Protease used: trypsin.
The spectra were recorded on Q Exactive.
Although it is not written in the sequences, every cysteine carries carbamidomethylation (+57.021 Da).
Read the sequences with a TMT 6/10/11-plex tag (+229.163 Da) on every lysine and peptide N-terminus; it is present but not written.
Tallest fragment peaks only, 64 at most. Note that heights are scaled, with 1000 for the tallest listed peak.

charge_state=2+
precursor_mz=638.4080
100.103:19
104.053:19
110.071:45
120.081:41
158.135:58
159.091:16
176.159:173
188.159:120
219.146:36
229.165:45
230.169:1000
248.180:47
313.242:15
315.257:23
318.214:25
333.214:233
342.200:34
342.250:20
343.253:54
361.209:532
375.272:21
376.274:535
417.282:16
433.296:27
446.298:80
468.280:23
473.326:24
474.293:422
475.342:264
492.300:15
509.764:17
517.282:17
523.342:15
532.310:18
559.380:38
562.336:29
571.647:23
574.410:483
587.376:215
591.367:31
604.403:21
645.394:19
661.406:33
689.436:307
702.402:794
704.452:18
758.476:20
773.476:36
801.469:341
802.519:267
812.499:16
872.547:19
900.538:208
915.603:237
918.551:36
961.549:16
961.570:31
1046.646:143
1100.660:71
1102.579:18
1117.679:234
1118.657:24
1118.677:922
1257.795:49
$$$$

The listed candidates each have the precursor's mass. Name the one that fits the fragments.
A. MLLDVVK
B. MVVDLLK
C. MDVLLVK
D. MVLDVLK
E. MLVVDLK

Candidate A. Matched b and y fragment ions: 12 for A, 4 for B, 6 for C, 4 for D and 6 for E.

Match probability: 99%
Peak identities:
104.053: M immonium
230.169: cleaved tag
333.214: a1
342.200: LLD internal
361.209: b1
376.274: y1
446.298: a2
474.293: b2
475.342: y2
559.380: a3
574.410: y3
587.376: b3
689.436: y4
702.402: b4
773.476: a5
801.469: b5
802.519: y5
872.547: a6
900.538: b6
915.603: y6